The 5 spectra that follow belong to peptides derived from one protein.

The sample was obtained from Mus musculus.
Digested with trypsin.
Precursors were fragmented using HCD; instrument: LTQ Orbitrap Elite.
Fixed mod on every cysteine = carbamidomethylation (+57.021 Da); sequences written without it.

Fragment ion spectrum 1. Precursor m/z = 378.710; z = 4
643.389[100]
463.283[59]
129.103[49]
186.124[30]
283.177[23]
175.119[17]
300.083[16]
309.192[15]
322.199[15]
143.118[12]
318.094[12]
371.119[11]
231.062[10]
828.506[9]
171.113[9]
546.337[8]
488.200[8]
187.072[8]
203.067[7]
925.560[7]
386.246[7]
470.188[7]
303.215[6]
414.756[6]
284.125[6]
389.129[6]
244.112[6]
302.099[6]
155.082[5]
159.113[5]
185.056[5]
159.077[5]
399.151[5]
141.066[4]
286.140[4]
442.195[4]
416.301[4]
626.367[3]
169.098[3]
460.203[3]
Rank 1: VADDSVPGKPGSVKR
ID confidence: 99%
Identified fragments: 643.389 = y6+ | 463.283 = y9++ | 186.124 = int(GK) | 283.177 = int(PGK) | 175.119 = y1+ | 300.083 = int(DDS-H2O) | 309.192 = y9+++ | 322.199 = y6++ | 143.118 = a2+ | 318.094 = int(DDS) | 231.062 = int(DD) | 828.506 = y8+ | 171.113 = b2+ | 546.337 = y5+ | 488.200 = b5+ | 187.072 = int(AD) | 203.067 = int(DS) | 925.560 = y9+ | 386.246 = y7++ | 470.188 = b5-H2O+ | 303.215 = y2+ | 414.756 = y8++ | 389.129 = int(ADDS) | 302.099 = int(ADD) | 155.082 = int(PG) | 185.056 = int(DS-H2O) | 159.077 = int(AD-CO) | 286.140 = b3+ | 626.367 = y6-NH3+ | 460.203 = a5+

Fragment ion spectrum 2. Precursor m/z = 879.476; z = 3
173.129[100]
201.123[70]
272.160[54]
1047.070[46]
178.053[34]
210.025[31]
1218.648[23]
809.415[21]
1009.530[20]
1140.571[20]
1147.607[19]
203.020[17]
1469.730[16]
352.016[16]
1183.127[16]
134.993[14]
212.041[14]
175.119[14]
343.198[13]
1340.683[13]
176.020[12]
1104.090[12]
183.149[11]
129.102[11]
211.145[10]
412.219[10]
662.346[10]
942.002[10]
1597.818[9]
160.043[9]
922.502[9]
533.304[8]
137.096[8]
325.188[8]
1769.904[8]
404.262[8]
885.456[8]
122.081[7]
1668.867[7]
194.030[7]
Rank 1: SLAASNPILTAKESLMSLFEETKR
ID confidence: 99%
Identified fragments: 173.129 = a2+ | 201.123 = b2+ | 272.160 = b3+ | 1047.070 = y18++ | 1218.648 = y22++ | 809.415 = y6+ | 1009.530 = y8+ | 1140.571 = y9+ | 1147.607 = y20++ | 1469.730 = y12+ | 1183.127 = y21++ | 175.119 = y1+ | 343.198 = b4+ | 1340.683 = y11+ | 1104.090 = y19++ | 183.149 = int(PI-CO) | 211.145 = int(PI) | 412.219 = b5-H2O+ | 662.346 = y5+ | 942.002 = y16++ | 1597.818 = y13+ | 922.502 = y7+ | 533.304 = y4+ | 325.188 = b4-H2O+ | 1769.904 = y15+ | 404.262 = y3+ | 885.456 = y15++ | 1668.867 = y14+

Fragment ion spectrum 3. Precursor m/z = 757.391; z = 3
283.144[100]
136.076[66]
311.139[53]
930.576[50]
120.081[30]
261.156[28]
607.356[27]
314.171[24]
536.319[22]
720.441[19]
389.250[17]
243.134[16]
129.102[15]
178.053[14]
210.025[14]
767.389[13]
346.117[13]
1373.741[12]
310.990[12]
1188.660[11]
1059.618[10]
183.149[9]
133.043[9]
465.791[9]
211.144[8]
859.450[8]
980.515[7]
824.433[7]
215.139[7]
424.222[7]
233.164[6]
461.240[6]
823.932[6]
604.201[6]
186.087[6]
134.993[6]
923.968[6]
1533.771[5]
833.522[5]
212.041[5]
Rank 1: YFLEALCGQEEPLLAFKGGK
ID confidence: 99%
Identified fragments: 283.144 = a2+ | 136.076 = Y immonium | 311.139 = b2+ | 930.576 = y9+ | 120.081 = F immonium | 261.156 = y3+ | 607.356 = y6+ | 314.171 = int(LEA) | 536.319 = y5+ | 720.441 = y7+ | 389.250 = y4+ | 243.134 = int(LE) | 129.102 = y1-H2O+ | 767.389 = y14++ | 346.117 = int(CGQ) | 1373.741 = y13+ | 1188.660 = y11+ | 1059.618 = y10+ | 183.149 = int(PL-CO) | 133.043 = C(cam) immonium | 465.791 = y9++ | 211.144 = int(PL) | 859.450 = y16++ | 980.515 = y18++ | 824.433 = y15++ isotope | 215.139 = int(LE-CO) | 424.222 = b3+ | 461.240 = int(FLEA) | 823.932 = y15++ | 186.087 = int(GQ) | 923.968 = y17++ | 1533.771 = y14+ | 833.522 = y8+

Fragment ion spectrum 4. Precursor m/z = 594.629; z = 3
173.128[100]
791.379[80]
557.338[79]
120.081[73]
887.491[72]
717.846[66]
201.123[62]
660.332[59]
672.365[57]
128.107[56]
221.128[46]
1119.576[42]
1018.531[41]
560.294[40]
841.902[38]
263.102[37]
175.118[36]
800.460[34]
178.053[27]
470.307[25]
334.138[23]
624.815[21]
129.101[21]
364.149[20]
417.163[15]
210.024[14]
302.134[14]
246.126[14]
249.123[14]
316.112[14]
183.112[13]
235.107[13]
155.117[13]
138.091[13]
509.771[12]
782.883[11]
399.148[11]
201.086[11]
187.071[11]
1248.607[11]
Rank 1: VTFDAETMSKDSPVVR
ID confidence: 99%
Identified fragments: 173.128 = a2+ | 791.379 = y14++ | 557.338 = y5+ | 120.081 = F immonium | 887.491 = y8+ | 717.846 = y13++ | 201.123 = b2+ | 660.332 = y12++ | 672.365 = y6+ | 221.128 = int(TF-CO) | 1119.576 = y10+ | 1018.531 = y9+ | 560.294 = y10++ | 841.902 = y15++ | 263.102 = int(FD) | 175.118 = y1+ | 800.460 = y7+ | 470.307 = y4+ | 334.138 = int(FDA) | 624.815 = y11++ | 364.149 = int(TFD) | 417.163 = int(DAET) | 302.134 = int(AET) | 249.123 = int(TF) | 316.112 = int(DAE) | 183.112 = b2-H2O+ | 235.107 = int(FD-CO) | 509.771 = y9++ | 201.086 = int(AE) | 187.071 = int(DA)

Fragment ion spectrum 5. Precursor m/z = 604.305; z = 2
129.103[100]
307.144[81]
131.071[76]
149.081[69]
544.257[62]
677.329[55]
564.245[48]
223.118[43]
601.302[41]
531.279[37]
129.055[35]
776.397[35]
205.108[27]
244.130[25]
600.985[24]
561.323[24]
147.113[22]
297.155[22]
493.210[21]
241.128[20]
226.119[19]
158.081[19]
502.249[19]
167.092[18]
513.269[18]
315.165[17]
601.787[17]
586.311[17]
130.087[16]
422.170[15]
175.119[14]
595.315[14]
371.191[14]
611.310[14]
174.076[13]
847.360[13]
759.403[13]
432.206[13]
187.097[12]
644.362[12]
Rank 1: TSDKVIAADCK
ID confidence: 99%
Identified fragments: 129.103 = y1-H2O+ | 307.144 = y2+ | 677.329 = y6+ | 564.245 = y5+ | 531.279 = b5+ | 776.397 = y7+ | 147.113 = y1+ | 493.210 = y4+ | 513.269 = b5-H2O+ | 130.087 = y1-NH3+ | 422.170 = y3+ | 371.191 = int(IAAD) | 432.206 = b4+ | 644.362 = b6+

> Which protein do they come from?
Telomerase-binding protein EST1A (Smg6, P61406).

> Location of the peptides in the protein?
VADDSVPGKPGSVKR (228-242), VTFDAETMSKDSPVVR (351-366), SLAASNPILTAKESLMSLFEETKR (791-814), TSDKVIAADCK (1115-1125), YFLEALCGQEEPLLAFKGGK (1132-1151).

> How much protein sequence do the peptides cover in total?
6%, that is 86 of 1418 residues.